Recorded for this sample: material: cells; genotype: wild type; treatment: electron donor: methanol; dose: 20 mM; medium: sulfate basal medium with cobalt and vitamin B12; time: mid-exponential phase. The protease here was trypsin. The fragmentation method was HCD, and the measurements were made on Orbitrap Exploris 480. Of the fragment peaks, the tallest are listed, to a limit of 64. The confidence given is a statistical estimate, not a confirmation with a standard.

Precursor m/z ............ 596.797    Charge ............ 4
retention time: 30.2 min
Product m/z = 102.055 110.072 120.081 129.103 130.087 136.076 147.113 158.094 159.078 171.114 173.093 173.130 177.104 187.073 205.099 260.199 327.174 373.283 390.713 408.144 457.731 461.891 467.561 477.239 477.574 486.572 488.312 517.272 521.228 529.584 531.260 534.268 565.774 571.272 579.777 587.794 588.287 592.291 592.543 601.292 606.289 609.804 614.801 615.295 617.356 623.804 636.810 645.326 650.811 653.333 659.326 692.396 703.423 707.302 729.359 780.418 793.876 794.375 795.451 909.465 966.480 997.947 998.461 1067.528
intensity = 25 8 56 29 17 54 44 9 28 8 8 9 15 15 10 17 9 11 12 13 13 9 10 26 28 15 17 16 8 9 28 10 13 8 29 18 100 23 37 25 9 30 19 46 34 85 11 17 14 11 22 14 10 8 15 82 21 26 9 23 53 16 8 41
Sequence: VRD[-18.0106]GKDGFGFNAATGEYEDLIK, probability 0.45; VRDGKD[-18.0106]GFGFNAATGEYEDLIK, probability 0.45
The peaks do not settle the modification site.
Protein match: Chaperonin GroEL (groL, A0A4V0YRB5)
Fragment assignments for the first candidate: 147.113 -> y1 | 260.199 -> y2 | 373.283 -> y3 | 488.312 -> y4 | 617.356 -> y5 | 780.418 -> y6 | 390.713 -> y6²⁺ | 909.465 -> y7 | 966.480 -> y8 | 1067.528 -> y9 | 534.268 -> y9²⁺ | 177.104 -> b3²⁺ | 653.333 -> b6 | 327.174 -> b6²⁺ | 457.731 -> b9²⁺ | 531.260 -> b10²⁺ | 588.287 -> b11²⁺ | 623.804 -> b12²⁺ | 659.326 -> b13²⁺ | 129.103 -> y1-H2O | 130.087 -> y1-NH3 | 579.777 -> b11-NH3²⁺ | 614.801 -> b12-H2O²⁺ | 615.295 -> b12-NH3²⁺ | 650.811 -> b13-NH3²⁺ | 729.359 -> b15-H2O²⁺ | 793.876 -> b16-H2O²⁺ | 794.375 -> b16-NH3²⁺ | 997.947 -> b19-NH3²⁺ | 592.291 -> parent-H2O⁴⁺ | 592.543 -> parent-NH3⁴⁺ | 159.078 -> TG internal | 173.093 -> AT internal | 187.073 -> GE internal | 205.099 -> GF internal | 408.144 -> YED internal | 521.228 -> YEDL internal | 102.055 -> immonium E | 120.081 -> immonium F | 136.076 -> immonium Y